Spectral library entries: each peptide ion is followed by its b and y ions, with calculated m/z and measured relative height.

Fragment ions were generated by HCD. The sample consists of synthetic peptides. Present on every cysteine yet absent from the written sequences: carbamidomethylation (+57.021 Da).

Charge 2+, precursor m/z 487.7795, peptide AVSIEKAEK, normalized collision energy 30
peak(147.1128, 10) y1
peak(171.1128, 26) b2
peak(258.1448, 10) b3
peak(276.1554, 2) y2
peak(347.1925, 4) y3
peak(359.2107, 3) y6^2
peak(402.7267, 39) y7^2
peak(452.2609, 11) y8^2
peak(475.2875, 7) y4
peak(604.3301, 20) y5
peak(717.4141, 12) y6
peak(804.4462, 100) y7
peak(828.4462, 2) b8

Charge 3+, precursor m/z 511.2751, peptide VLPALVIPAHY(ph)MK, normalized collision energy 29
peak(147.1128, 5) y1
peak(213.1598, 41) b2
peak(329.6246, 5) y4^2
peak(381.2496, 59) b4
peak(413.6695, 36) y6^2
peak(470.2115, 8) y7^2
peak(494.3337, 22) b5
peak(521.1829, 14) y3
peak(576.2878, 27) y9^2
peak(611.8063, 14) y10^2
peak(658.2419, 18) y4
peak(660.3327, 27) y11^2
peak(729.2790, 4) y5
peak(826.3317, 100) y6
peak(939.4158, 24) y7
peak(1038.4843, 6) y8

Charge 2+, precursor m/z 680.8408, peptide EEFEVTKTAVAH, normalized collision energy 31
peak(156.0768, 100) y1
peak(227.1139, 44) y2
peak(259.0925, 35) b2
peak(326.1823, 8) y3
peak(397.2194, 12) y4
peak(406.1609, 10) b3
peak(478.2640, 7) y9^2
peak(498.2671, 16) y5
peak(535.2035, 14) b4
peak(551.7982, 34) y10^2
peak(626.3621, 12) y6
peak(727.4097, 41) y7
peak(826.4781, 28) y8
peak(955.5208, 13) y9
peak(1102.5891, 14) y10

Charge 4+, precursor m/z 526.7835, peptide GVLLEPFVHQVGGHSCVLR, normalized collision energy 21
peak(157.0972, 22) b2
peak(270.1812, 30) b3
peak(383.2653, 7) b4
peak(417.2121, 1) y11^3
peak(492.7558, 1) y9^2
peak(499.2578, 4) y13^3
peak(512.3079, 5) b5
peak(531.6086, 100) y14^3
peak(556.7851, 2) y10^2
peak(574.6229, 42) y15^3
peak(612.3176, 74) y16^3
peak(625.3146, 4) y11^2
peak(634.3341, 1) y5
peak(644.0049, 2) b18^3
peak(650.0123, 80) y17^3
peak(674.8488, 2) y12^2
peak(748.3830, 2) y13^2
peak(796.9094, 30) y14^2
peak(861.4307, 7) y15^2

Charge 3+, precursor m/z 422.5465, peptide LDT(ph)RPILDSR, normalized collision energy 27
peak(175.1190, 4) y1
peak(229.1183, 9) b2
peak(262.1510, 100) y2
peak(283.6203, 3) b4^2
peak(332.1467, 1) b5^2
peak(350.7030, 4) y6^2
peak(377.1779, 26) y3
peak(388.6888, 2) b6^2
peak(410.1323, 1) b3
peak(428.7536, 7) y7^2
peak(490.2620, 25) y4
peak(502.7443, 2) b8^2
peak(566.2334, 4) b4
peak(576.7740, 26) y9^2
peak(603.3461, 5) y5
peak(663.2862, 5) b5
peak(700.3988, 13) y6
peak(776.3702, 10) b6

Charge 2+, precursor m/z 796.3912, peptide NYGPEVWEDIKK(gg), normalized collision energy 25
peak(261.1557, 24) y1
peak(278.1135, 48) b2
peak(335.1350, 18) b3
peak(389.2507, 30) y2
peak(502.3347, 17) y3
peak(561.2303, 7) b5
peak(617.3617, 14) y4
peak(629.3273, 53) y9^2
peak(657.8381, 88) y10^2
peak(660.2988, 23) b6
peak(739.3698, 38) y11^2
peak(746.4043, 28) y5
peak(846.3781, 7) b7
peak(932.4836, 100) y6
peak(1031.5520, 26) y7
peak(1090.4476, 6) b9
peak(1160.5946, 5) y8
peak(1203.5317, 6) b10
peak(1257.6473, 45) y9
peak(1314.6688, 76) y10
peak(1331.6266, 7) b11